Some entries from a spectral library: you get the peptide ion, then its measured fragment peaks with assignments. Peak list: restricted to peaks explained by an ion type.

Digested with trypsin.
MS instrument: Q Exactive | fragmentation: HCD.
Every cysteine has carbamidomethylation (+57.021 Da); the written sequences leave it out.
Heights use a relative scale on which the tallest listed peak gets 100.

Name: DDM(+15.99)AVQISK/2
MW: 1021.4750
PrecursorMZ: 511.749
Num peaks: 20
72.082 39 imm. V
84.045 14 imm. Q-NH3
84.082 37 imm. K-NH3
86.097 100 imm. L/I
88.040 23 a(1)+
101.072 21 imm. Q
104.053 23 imm. M
129.102 53 y(1)-H2O+
130.087 17 y(1)-NH3+
147.113 38 y(1)+
234.145 34 y(2)+
347.229 12 y(3)+
364.720 14 y(7)-CH4SO++
378.097 18 b(3)+
396.718 10 y(7)++
475.288 17 y(4)+
502.739 16 prec-H2O++
503.238 16 prec-H2O++ isotope
574.355 16 y(5)+
645.394 31 y(6)+
Confidence in the match: fairly high

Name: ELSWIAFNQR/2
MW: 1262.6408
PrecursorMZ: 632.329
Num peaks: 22
102.055 7 a(1)+
120.081 35 imm. F
159.092 34 imm. W
175.119 15 y(1)+
201.124 14 LS internal
215.139 46 a(2)+
225.124 7 b(2)-H2O+
243.134 18 b(2)+
246.124 11 SW-CO internal
274.119 23 SW internal
312.156 17 b(3)-H2O+
330.167 11 b(3)+
387.201 4 LSW internal
417.220 12 y(3)+
498.235 17 b(4)-H2O+
564.289 29 y(4)+
611.321 4 b(5)-H2O+
618.302 5 y(5)-NH3+
635.327 100 y(5)+
748.410 63 y(6)+
934.488 20 y(7)+
1021.521 36 y(8)+
Confidence in the match: high

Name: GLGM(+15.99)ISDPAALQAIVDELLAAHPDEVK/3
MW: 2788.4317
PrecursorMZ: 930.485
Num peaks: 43
205.064 36 GM(+15.99) internal
228.134 33 b(3)+
240.135 10 PAA internal
242.150 7 LQ internal
246.181 12 y(2)+
311.172 9 b(4)-CH4SO+
313.187 6 ALQ internal
318.148 14 LGM(+15.99) internal
375.170 56 b(4)+
424.256 39 b(5)-CH4SO+
460.260 36 a(5)+
481.278 10 PAALQ internal
488.255 26 b(5)+
490.252 10 y(4)+
511.290 8 b(6)-CH4SO+
552.315 12 PAALQA internal
575.288 9 b(6)+
587.304 68 y(5)+
626.314 9 b(7)-CH4SO+
690.313 20 b(7)+
724.362 37 y(6)+
795.400 35 y(7)+
858.406 7 b(9)+
866.438 52 y(8)+
874.465 11 y(16)++
909.155 6 prec-CH4SO+++
909.486 12 prec-CH4SO+++ isotope
966.526 19 y(18)++
979.518 36 y(9)+
1042.534 9 b(11)+
1050.573 100 y(20)++
1092.612 13 y(10)+
1108.084 24 y(21)++
1151.601 61 y(22)++
1208.146 28 y(23)++
1221.652 14 y(11)+
1241.622 9 b(13)+
1336.676 37 y(12)+
1435.746 44 y(13)+
1548.823 21 y(14)+
1619.868 23 y(15)+
1747.925 14 y(16)+
1861.016 6 y(17)+
Confidence in the match: high